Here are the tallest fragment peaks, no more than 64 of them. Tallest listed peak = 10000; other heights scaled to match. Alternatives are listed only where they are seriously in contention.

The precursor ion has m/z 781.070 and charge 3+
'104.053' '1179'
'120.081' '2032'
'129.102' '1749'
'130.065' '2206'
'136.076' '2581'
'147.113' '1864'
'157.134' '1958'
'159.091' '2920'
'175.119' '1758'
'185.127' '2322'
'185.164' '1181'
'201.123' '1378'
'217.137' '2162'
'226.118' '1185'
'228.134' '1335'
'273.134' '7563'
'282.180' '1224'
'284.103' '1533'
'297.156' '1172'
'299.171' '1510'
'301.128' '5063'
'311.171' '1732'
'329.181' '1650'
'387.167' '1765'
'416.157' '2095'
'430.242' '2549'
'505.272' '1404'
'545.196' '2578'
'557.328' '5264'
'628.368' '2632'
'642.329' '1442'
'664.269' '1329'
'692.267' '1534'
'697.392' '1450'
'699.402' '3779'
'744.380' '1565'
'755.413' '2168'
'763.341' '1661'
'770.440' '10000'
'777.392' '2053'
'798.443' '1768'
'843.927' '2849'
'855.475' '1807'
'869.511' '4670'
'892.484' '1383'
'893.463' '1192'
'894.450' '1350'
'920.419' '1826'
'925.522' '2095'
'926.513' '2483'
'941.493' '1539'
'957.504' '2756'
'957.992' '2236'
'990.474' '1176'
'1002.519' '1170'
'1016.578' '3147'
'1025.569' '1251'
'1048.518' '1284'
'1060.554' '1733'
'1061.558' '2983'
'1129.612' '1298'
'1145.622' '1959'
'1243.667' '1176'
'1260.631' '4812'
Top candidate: LAGSVGAVAEGWNGFAVLHTAASR (prob. 90%)
Formula: C104H161N31O31 | Calculated monoisotopic mass: 2340.1975 Da | Cleavages seen: 11 of 23 | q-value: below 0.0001
Peak assignments:
immonium W	159.091
y16++	843.927
b2+	185.127
y7+	755.413
y9+	925.522
immonium F	120.081
a2+	157.134
y1+	175.119
b4-H2O+	311.171
b4+	329.181
internal-GAVA	299.171
y6+	642.329
y5+	505.272
b11-H2O+	894.450
internal-VGA	228.134
y11+	1129.612
y17++	893.463
y12+	1243.667
Another precursor seems to contribute: NWDEFVAAAPALEK (2+), giving y1+ 147.113, b2+ 301.128, b3+ 416.157, b4+ 545.196, y5+ 557.328, y6+ 628.368, b5+ 692.267, y7+ 699.402, y8+ 770.440, y9+ 869.511, y10+ 1016.578, y11+ 1145.622

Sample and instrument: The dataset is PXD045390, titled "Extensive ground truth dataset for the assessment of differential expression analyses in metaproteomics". Enzyme used for proteolysis: trypsin. Mass spectrometer Orbitrap Exploris 480, fragmentation HCD.